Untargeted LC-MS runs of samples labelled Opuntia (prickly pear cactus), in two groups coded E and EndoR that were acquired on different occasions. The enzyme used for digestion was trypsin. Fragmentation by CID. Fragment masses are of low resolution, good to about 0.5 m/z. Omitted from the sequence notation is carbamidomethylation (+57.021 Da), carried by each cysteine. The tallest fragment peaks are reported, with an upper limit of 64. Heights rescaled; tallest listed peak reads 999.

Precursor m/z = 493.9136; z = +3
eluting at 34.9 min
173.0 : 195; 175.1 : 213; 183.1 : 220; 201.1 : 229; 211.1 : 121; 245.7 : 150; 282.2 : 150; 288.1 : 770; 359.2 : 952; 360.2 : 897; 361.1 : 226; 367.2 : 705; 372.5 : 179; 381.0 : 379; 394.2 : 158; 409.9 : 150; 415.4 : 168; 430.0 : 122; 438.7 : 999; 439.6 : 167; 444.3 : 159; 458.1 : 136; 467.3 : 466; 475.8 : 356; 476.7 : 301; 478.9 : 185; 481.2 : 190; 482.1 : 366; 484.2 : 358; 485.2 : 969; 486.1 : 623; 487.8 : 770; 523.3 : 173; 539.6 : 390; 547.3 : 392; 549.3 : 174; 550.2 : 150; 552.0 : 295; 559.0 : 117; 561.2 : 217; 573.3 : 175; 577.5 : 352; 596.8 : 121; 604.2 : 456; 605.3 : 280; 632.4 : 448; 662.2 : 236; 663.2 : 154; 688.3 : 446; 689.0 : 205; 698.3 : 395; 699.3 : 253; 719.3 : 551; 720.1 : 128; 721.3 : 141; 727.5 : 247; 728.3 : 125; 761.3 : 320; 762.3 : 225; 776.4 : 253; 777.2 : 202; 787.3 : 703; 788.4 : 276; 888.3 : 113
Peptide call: TDKPYGVN[Deamidated]GGMALR (prob. 98%)
Modified residues: deamidation on N8
Formula: C63H102N18O21S
Precursor mass error: +0.1 ppm
Peak assignments:
173.0 : 195 b3^2+; 175.1 : 213 y1; 183.1 : 220 ?; 201.1 : 229 ?; 211.1 : 121 ?; 245.7 : 150 y4^2+; 282.2 : 150 ?; 288.1 : 770 y2; 359.2 : 952 y3; 360.2 : 897 ?; 361.1 : 226 ?; 367.2 : 705 ?; 372.5 : 179 ?; 381.0 : 379 b7^2+; 394.2 : 158 ?; 409.9 : 150 y8^2+; 415.4 : 168 ?; 430.0 : 122 ?; 438.7 : 999 b8^2+ or y9^2+; 439.6 : 167 ?; 444.3 : 159 ?; 458.1 : 136 b9-18^2+; 467.3 : 466 b9^2+; 475.8 : 356 ?; 476.7 : 301 ?; 478.9 : 185 ?; 481.2 : 190 ?; 482.1 : 366 ?; 484.2 : 358 ?; 485.2 : 969 ?; 486.1 : 623 ?; 487.8 : 770 ?; 523.3 : 173 ?; 539.6 : 390 ?; 547.3 : 392 y5; 549.3 : 174 ?; 550.2 : 150 ?; 552.0 : 295 ?; 559.0 : 117 ?; 561.2 : 217 b11^2+; 573.3 : 175 ?; 577.5 : 352 ?; 596.8 : 121 b12^2+; 604.2 : 456 y6; 605.3 : 280 ?; 632.4 : 448 y12^2+; 662.2 : 236 b6; 663.2 : 154 ?; 688.3 : 446 ?; 689.0 : 205 ?; 698.3 : 395 ?; 699.3 : 253 ?; 719.3 : 551 y7; 720.1 : 128 y7 13C; 721.3 : 141 ?; 727.5 : 247 ?; 728.3 : 125 ?; 761.3 : 320 b7; 762.3 : 225 ?; 776.4 : 253 ?; 777.2 : 202 ?; 787.3 : 703 ?; 788.4 : 276 ?; 888.3 : 113 ?